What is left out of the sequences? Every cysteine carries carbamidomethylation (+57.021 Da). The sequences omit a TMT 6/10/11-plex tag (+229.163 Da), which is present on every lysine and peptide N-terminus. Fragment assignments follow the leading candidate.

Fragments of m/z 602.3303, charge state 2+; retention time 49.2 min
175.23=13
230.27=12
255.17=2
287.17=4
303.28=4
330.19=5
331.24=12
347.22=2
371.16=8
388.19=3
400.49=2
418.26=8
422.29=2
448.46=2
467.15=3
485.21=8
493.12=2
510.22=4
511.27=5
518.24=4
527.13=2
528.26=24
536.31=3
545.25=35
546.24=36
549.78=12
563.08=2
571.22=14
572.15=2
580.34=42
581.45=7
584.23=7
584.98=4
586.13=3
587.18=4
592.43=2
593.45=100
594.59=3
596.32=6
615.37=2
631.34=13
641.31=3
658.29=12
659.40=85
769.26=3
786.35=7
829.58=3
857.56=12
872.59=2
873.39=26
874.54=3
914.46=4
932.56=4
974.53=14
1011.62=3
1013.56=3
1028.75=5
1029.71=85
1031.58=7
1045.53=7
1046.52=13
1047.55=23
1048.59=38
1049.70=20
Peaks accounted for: 175.23 is y1 +R; 347.22 is y3 +GD; 545.25 is y5 +PT; 658.29 is y6 +L; 786.35 is y7 +Q; 873.39 is y8 +S; 331.24 is b1 +T; 418.26 is b2 +S; 546.24 is b3 +Q; 659.40 is b4 +L; 857.56 is b6 +PT; 914.46 is b7 +G; 1029.71 is b8 +D; 1011.62 is b8-H2O; 303.28 is a1; 518.24 is a3; 631.34 is a4; 528.26 is b3-H2O or y5-NH3; 593.45 is p-H2O^2+; 874.54 is y8 iso1
Proposed peptide: TSQLPTGDR (99%)
Modifications: only the fixed ones
Monoisotopic mass: 1202.6458 Da
Mass error: +0.2 ppm
Bonds covered: 7 of 8
Source protein: Phosphotransferase enzyme family protein (PAPYR_2797, A0ABQ8US84)
Measured neutral mass: 1202.646 Da
Order not fixed by the main ion series: P5-T6

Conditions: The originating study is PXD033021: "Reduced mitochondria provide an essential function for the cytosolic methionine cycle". Species: Paratrimastix pyriformis. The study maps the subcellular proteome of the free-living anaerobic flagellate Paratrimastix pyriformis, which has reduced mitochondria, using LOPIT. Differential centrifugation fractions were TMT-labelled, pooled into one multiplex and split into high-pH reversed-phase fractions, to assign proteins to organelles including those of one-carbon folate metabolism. Sample details: material: cells; tmt channels: differential centrifugation subcellular fractions (LOPIT). Protease for the digest: trypsin. Acquired on Orbitrap Fusion with CID. Expect fragment mass errors of up to 0.5 m/z.